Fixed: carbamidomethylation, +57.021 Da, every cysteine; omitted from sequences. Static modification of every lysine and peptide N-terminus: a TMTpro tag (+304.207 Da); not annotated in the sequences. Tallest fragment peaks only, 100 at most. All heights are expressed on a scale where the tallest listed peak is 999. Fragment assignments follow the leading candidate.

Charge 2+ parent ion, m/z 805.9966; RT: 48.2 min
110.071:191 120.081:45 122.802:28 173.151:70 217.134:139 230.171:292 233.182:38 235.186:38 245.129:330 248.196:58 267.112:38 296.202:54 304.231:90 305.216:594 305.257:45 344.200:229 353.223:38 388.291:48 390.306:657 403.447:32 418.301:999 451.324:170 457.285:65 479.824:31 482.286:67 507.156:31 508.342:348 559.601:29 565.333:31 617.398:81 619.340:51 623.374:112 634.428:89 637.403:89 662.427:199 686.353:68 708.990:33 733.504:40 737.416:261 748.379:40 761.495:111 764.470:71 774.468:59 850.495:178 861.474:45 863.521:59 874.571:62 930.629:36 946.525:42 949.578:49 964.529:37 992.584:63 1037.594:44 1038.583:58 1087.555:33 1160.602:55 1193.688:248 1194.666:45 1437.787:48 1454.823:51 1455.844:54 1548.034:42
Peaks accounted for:
120.081: immonium F
217.134: internal PF-CO
245.129: internal PF
305.216: cleaved tag
344.200: internal PFV
390.306: a1
418.301: b1
451.324: y1
457.285: internal PFVI
508.342: y2
623.374: y3
634.428: a3
662.427: b3
686.353: internal PFVIND
737.416: y4
761.495: b4
850.495: y5
874.571: b5
949.578: y6
1193.688: y8
Possible identities:
- LPFVINDGK 0.99
Modified residues: only the fixed ones
Theoretical neutral mass: 1609.9689 Da
Error: +6.1 ppm
Explained intensity: 67%

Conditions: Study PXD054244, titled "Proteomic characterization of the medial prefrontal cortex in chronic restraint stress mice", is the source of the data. The sample material stems from Mus musculus. Recorded for this sample: material: medial prefrontal cortex. Digestion: trypsin. The instrument was Orbitrap Fusion Lumos.